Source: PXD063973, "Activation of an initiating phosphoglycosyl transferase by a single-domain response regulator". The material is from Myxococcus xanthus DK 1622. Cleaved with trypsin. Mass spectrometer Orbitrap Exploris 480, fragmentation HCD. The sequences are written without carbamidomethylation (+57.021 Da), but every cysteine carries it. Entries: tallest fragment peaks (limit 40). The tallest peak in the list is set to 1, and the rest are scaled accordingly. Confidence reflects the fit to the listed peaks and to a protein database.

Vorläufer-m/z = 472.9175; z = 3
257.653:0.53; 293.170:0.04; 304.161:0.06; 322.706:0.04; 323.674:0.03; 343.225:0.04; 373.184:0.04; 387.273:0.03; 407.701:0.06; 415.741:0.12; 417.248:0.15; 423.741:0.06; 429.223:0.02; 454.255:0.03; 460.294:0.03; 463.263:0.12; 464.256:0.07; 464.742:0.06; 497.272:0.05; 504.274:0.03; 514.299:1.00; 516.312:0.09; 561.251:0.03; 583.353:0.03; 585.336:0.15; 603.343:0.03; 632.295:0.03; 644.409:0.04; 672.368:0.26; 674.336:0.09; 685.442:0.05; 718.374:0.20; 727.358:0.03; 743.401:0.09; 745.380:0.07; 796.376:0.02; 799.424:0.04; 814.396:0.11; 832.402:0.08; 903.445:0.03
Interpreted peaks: y(2)+ 304.16, y(3)+ 417.25, y(4)+ 514.30, y(4)++ 257.65, y(5)+ 585.34, y(5)++ 293.17, y(6)+ 672.37, y(7)+ 743.40, b(6)+ 674.34, b(7)+ 745.38, b(7)++ 373.18, b(8)+ 832.40, b(9)+ 903.45, y(4)-NH3+ 497.27, b(7)-H2O+ 727.36, b(8)-H2O+ 814.40, b(8)-H2O++ 407.70
Call: IKESSEASAPLER [firm, 99%]
Calculated monoisotopic mass: 1415.7256 Da
Mass error: +3.6 ppm
Bonds covered: 6 of 12
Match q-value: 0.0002
From protein: 2-oxoisovalerate dehydrogenase subunit alpha (MXAN_4564, Q1D3P1)
Species: Myxococcus xanthus
Observed mass: 1415.731 Da
Specificity: one end was not made by the enzyme